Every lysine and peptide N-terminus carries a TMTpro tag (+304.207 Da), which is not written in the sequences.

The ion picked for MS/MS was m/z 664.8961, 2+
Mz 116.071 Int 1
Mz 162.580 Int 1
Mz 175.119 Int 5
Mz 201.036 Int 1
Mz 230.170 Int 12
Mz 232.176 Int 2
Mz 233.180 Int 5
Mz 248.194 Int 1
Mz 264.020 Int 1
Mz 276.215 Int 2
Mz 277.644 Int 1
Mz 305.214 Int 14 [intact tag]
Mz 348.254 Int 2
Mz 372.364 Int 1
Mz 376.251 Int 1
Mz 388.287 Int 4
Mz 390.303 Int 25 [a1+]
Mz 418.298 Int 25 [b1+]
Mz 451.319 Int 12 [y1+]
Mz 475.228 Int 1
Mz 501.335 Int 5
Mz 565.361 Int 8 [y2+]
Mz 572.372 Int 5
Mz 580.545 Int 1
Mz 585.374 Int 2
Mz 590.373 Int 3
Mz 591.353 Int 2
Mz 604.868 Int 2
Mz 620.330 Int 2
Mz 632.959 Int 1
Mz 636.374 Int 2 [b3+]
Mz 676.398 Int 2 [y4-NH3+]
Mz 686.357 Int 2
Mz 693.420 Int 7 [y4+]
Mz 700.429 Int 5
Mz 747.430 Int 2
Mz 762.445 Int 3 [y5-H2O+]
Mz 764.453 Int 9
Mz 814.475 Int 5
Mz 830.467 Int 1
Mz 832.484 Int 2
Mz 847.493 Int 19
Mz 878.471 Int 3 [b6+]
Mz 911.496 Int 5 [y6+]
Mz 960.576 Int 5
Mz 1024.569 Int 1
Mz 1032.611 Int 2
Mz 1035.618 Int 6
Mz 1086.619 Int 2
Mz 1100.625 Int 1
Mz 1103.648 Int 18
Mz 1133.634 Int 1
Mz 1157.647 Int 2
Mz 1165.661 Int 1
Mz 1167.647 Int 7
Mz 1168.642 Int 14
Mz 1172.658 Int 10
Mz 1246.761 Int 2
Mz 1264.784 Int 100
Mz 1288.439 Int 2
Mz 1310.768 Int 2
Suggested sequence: LMSGANK, moderate

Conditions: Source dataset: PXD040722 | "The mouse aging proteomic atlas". The sample under study is from Mus musculus. Proteomic atlas of aging across eight mouse tissues (aorta, brain, heart, kidney, liver, lung, gastrocnemius muscle, abdominal skin) from male mice aged 6, 15, 24 and 30 months, with 4 biological replicates per age. Whole-tissue lysates and, for five tissues, a low-soluble protein-enriched fraction were analysed with TMT16plex labelling, so each multiplexed run combines all ages. Experimental condition: strain: C57BL/6J; genotype: wild type; mixed in run: ages 6, 15, 24 and 30 months. Enzyme: trypsin. The measurements were made on Orbitrap Fusion Lumos.